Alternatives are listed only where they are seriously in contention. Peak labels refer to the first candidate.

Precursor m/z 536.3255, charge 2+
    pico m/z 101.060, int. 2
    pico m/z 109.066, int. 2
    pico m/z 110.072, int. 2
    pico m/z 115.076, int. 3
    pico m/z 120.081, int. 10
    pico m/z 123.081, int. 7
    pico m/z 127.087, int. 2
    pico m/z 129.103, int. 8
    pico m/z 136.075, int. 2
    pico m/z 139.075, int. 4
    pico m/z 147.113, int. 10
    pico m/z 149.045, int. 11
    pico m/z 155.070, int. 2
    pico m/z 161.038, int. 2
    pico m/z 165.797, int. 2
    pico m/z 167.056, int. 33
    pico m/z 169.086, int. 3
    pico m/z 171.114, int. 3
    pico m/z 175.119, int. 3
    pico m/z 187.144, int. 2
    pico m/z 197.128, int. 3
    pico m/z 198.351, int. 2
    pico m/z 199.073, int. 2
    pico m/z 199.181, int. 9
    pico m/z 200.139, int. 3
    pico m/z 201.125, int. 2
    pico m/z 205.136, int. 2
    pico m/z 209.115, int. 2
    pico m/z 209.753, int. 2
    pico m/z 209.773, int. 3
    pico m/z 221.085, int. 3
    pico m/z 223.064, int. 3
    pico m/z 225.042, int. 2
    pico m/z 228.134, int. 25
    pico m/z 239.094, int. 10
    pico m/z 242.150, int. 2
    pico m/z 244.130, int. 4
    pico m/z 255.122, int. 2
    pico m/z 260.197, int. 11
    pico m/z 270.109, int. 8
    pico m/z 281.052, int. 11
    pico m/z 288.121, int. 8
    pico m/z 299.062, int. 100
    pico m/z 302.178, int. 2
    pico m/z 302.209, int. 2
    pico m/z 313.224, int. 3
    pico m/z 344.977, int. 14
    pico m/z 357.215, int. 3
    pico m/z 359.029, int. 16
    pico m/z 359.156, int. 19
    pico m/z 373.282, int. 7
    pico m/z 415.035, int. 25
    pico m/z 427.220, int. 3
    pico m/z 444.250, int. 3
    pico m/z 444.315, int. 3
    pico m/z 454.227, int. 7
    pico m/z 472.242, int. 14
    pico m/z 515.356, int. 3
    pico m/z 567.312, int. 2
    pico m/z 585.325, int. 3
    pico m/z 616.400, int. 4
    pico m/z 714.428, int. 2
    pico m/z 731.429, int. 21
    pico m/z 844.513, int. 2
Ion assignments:
y1	147.113
y2	260.197
y3	373.282
y4	444.315
y5	515.356
y6	616.400
y7	731.429
y8	844.513
b3	228.134
y1-H2O	129.103
y7-H2O 2+	357.215
a3	200.139
Best hit: GGLIDTAALLK
How sure: confident, 99%
Modifications: none; Explained intensity: 20%; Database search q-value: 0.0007; Protein: 2-hydroxyacid dehydrogenase (PHATRDRAFT_bd1469, B7S4E4); Protein's organism: Phaeodactylum tricornutum; Residues the ladder does not order: G1-L3

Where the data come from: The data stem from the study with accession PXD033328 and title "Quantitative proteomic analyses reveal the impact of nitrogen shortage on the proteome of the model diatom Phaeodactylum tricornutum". The material is from Phaeodactylum tricornutum. 20 µg protein stacked in NuPAGE gel, in-gel trypsin digestion, tip-based strong cation exchange into 4 fractions, C18 desalting; nanoLC (Reprosil C18, 140 min gradient) on Q Exactive HF, data-dependent MS/MS. Sample conditions: strain: Pt1 CCMP2561; material: cells; time: 7 days. For digestion, trypsin was used. Instrument: Q Exactive HF; fragmentation: HCD.